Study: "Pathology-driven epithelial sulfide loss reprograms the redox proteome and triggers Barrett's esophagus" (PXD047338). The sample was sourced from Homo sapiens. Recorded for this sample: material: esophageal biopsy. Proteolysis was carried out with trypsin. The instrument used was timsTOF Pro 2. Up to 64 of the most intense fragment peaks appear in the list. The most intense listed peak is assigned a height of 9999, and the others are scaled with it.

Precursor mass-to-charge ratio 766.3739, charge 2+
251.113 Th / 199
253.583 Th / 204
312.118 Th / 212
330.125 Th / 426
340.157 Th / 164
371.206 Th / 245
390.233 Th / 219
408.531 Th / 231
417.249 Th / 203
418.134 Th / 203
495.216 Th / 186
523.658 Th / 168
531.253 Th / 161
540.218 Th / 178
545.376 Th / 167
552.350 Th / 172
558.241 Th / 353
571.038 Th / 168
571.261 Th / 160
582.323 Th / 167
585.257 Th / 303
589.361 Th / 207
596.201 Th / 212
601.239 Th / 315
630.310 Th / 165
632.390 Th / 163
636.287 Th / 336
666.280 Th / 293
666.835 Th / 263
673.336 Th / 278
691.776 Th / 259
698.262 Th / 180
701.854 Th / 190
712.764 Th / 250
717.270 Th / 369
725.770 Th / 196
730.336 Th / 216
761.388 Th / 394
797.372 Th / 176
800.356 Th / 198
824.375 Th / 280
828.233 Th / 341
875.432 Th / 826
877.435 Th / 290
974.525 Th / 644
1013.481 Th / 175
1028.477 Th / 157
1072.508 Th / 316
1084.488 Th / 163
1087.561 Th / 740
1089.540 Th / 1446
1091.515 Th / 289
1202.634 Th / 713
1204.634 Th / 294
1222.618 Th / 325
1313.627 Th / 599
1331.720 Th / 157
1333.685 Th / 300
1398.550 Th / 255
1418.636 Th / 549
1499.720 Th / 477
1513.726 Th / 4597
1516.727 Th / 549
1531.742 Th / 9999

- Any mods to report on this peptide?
  No, nothing to report.

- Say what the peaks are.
  390.23: y3
875.43: y7
974.53: y8
1089.54: y9
1202.63: y10
701.85: y12²⁺
330.13: b3
558.24: b5
1072.51: y9-NH3
312.12: b3-H2O
1531.74: parent

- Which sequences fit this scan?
  #1 EAELDVNEELDKK (0.99)

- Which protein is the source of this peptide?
  Platelet-activating factor acetylhydrolase IB subunit beta (PAFAH1B1, P43034), residues 34 to 46.